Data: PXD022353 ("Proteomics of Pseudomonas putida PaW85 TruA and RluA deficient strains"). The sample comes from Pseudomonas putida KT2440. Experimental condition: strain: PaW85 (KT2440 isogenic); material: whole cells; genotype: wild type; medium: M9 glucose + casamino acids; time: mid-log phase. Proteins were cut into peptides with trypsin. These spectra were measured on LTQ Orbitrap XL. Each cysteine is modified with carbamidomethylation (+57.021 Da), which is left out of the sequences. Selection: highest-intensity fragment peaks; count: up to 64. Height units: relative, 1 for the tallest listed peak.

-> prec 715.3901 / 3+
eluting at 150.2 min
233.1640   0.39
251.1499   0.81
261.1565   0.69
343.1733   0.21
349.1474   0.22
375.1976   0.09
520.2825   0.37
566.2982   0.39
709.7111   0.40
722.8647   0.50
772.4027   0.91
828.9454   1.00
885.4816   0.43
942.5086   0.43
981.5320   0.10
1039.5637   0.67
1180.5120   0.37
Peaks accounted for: y2 at 261.1565 | y3 at 375.1976 | b3 at 343.1733 | b10^2 at 566.2982 | b14^2 at 722.8647 | b15^2 at 772.4027 | b16^2 at 828.9454 | b17^2 at 885.4816 | b18^2 at 942.5086 | parent-NH3^3 at 709.7111
Rank 1: RADGSIIRFDGNAAVLLNNK
Est. probability: 90%
Not ruled out: none close
Chemical formula: C92H154N30O29 | Calculated monoisotopic mass: 2143.1498 Da | Error: -0.6 ppm | Explained intensity: 63% | Cleavages seen: 7 of 19 | Species: Pseudomonas putida | Neutral mass: 2143.148 Da | Order not fixed by the main ion series: R1-D3, G4-D10, G11-A14, N19-K20